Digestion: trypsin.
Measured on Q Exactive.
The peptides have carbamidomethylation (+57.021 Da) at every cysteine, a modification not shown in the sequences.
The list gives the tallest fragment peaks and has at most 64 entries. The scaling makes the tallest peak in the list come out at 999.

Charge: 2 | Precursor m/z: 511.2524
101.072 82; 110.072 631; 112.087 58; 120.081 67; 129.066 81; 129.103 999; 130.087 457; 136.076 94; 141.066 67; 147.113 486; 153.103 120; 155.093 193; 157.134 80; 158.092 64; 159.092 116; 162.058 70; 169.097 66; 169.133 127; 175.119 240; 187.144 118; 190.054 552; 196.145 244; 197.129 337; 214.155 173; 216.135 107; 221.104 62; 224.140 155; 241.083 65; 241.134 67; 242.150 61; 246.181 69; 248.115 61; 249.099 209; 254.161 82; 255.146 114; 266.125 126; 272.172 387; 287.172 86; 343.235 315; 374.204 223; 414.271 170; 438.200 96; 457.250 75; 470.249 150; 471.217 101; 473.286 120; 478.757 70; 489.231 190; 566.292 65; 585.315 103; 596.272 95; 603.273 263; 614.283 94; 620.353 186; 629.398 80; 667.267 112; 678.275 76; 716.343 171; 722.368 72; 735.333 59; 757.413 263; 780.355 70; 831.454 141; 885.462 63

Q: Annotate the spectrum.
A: 101.072 a1, 129.103 y1-H2O, 130.087 y1-NH3, 147.113 y1, 214.155 a2, 224.140 b2-H2O, 242.150 b2, 287.172 y3-CH4SO, 374.204 y4-CH4SO, 438.200 y4, 489.231 y5-CH4SO, 566.292 b5-H2O, 603.273 y6-CH4SO, 667.267 y6, 780.355 y7

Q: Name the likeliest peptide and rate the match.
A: {"QLINDSGM(ox)K": "99%"}